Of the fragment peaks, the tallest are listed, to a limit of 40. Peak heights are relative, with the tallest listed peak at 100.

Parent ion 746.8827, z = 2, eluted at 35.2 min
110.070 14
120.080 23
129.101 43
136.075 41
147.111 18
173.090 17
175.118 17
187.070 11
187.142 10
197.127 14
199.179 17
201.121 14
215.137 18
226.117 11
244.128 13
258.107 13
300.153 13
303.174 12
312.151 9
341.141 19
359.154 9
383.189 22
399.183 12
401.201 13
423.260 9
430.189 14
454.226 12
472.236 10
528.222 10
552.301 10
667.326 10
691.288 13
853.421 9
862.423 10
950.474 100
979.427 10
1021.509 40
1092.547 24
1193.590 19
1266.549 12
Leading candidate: ADITAAPSVDEYLK, 99%
Modifications: none | Elemental formula: C66H105N15O24 | Matched intensity: 73% | Backbone bonds with an ion: 10 of 13 | Neutral mass: 1491.751 Da
Peak identities: y1-H2O at 129.101 | Y immonium at 136.075 | y1 at 147.111 | internal-TA at 173.090 | b2 at 187.070 | internal-IT-CO at 187.142 | internal-IT-H2O at 197.127 | internal-IT at 215.137 | internal-TAA-H2O at 226.117 | internal-TAA at 244.128 | b3 at 300.153 | b4-H2O at 383.189 | internal-PSVD at 399.183 | b4 at 401.201 | y3 at 423.260 | b5-H2O at 454.226 | b5 at 472.236 | internal-PSVDE at 528.222 | y4 at 552.301 | y5 at 667.326 | internal-PSVDEY at 691.288 | y7 at 853.421 | y8 at 950.474 | y9 at 1021.509 | y10 at 1092.547 | y11 at 1193.590

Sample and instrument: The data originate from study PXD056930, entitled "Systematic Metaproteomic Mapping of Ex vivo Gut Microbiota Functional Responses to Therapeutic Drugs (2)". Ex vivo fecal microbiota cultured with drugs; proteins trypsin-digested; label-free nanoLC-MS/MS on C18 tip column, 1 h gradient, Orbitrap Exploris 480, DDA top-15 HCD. Sample conditions: organism: human gut metagenome; material: feces (ex vivo cultured gut microbiota). The sample was digested using trypsin. Fragmentation by HCD; spectra measured on Orbitrap Exploris 480.